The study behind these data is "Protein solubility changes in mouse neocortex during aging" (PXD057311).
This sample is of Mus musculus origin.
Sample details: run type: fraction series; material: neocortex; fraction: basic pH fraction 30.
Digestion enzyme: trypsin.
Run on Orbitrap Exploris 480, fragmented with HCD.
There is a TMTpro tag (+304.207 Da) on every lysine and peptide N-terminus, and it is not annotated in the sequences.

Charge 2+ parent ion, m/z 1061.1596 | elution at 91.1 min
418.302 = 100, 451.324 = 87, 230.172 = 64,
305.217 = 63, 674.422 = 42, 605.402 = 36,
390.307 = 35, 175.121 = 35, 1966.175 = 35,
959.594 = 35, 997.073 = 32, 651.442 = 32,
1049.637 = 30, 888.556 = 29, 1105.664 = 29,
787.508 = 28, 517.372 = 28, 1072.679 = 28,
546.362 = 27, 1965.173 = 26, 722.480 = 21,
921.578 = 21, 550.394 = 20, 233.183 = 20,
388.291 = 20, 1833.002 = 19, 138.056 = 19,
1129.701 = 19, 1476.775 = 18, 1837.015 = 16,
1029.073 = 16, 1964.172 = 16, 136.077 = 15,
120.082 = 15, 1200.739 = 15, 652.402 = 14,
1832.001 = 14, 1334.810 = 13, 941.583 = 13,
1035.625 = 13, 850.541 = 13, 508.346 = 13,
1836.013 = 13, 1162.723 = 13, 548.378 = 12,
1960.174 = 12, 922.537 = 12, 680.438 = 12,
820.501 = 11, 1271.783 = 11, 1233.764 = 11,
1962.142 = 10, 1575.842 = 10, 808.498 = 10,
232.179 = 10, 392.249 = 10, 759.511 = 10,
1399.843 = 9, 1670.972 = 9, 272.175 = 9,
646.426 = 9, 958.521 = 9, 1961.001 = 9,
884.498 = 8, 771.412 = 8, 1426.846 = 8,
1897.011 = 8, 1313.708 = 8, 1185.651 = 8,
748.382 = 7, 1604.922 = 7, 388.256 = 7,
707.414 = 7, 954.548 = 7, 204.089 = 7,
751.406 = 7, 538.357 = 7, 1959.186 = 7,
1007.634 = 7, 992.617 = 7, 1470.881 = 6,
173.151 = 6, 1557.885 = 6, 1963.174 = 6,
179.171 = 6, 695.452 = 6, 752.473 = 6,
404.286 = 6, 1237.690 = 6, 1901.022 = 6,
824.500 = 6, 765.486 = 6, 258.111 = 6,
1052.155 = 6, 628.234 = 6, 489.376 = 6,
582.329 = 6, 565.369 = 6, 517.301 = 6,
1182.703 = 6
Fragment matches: 418.302 [b1] | 451.324 [y1] | 305.217 [cleaved tag] | 674.422 [b3] | 390.307 [a1] | 959.594 [b6] | 651.442 [y3] | 1049.637 [y8] | 888.556 [b5] | 787.508 [b4] | 1072.679 [b7] | 546.362 [b2] | 722.480 [y4] | 921.578 [y6] | 550.394 [y2] | 1129.701 [b8] | 1200.739 [b9] | 1334.810 [y11] | 941.583 [b6-H2O] | 850.541 [y5] | 1162.723 [y9] | 1271.783 [b10] | 1233.764 [y10] | 759.511 [a4] | 1399.843 [b11] | 646.426 [a3] | 992.617 [y7] | 1470.881 [b12] | 1052.155 [p-H2O²⁺]
Plausible peptides:
- IQQLTALGAAQATVK	0.99
Modified residues: only the fixed ones; Molecular formula: C82[13C]14H167N21[15N]4O27; Calculated monoisotopic mass: 2120.2814 Da; Source protein: Prefoldin subunit 5 (Pfdn5, Q9WU28); Neutral mass: 2120.305 Da